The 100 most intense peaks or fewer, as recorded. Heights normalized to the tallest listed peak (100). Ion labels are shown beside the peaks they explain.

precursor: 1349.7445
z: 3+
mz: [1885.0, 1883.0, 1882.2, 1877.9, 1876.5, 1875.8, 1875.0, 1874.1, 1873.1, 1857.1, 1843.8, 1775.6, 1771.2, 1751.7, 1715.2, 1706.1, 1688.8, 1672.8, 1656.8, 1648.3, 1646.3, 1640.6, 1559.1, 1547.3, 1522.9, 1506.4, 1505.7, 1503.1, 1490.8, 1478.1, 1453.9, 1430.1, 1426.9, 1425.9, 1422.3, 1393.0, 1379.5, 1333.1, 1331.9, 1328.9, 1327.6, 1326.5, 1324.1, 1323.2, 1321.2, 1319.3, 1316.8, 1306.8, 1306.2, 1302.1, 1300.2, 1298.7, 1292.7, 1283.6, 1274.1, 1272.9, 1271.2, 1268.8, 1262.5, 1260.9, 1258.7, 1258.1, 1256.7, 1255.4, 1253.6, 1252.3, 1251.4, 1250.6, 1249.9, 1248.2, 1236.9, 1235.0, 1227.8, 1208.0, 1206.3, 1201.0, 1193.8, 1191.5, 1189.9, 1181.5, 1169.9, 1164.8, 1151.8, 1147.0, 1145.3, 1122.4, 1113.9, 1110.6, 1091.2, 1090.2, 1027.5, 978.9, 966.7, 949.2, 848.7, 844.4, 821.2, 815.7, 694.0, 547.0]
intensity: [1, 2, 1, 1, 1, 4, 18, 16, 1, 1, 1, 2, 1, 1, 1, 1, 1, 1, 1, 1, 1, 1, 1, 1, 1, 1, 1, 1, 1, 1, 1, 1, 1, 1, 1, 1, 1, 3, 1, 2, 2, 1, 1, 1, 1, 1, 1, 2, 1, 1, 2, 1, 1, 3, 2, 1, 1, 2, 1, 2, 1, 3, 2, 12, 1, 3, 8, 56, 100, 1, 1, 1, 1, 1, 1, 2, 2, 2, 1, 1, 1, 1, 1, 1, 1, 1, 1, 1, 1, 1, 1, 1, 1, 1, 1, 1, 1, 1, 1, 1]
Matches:
* AEYLGLGGSPEQPLKTNYFLNIIVIIAVLAILTWLFG | 0.55
* something else | 0.45
Measured neutral mass: 4046.212 Da

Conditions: The sample was sourced from Selaginella moellendorffii. Sample conditions: run type: fraction series; material: green tissue; extract: native protein extract, size exclusion chromatography; fraction: SEC fraction 20. Proteolysis: trypsin. Instrument = Orbitrap Fusion Lumos. MS2 resolution: low (0.5 m/z tolerance).